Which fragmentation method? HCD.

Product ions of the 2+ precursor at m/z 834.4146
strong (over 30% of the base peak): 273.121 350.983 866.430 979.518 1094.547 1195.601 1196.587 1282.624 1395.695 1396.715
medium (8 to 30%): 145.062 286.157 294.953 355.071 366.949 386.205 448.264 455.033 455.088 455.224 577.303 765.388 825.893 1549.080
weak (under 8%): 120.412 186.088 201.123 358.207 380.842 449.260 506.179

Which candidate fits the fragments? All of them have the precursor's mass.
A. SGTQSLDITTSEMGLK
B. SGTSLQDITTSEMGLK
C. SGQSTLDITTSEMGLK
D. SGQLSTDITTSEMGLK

Option D.

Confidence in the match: 0.99
Assigned peaks: y4 = 448.264; y5 = 577.303; y7 = 765.388; y8 = 866.430; y9 = 979.518; y10 = 1094.547; y11 = 1195.601; y12 = 1282.624; y13 = 1395.695; b2 = 145.062; b3 = 273.121; b4 = 386.205; b5-H2O = 455.224; a4 = 358.207; precursor-NH3++ = 825.893; int. GQ = 186.088; int. LS = 201.123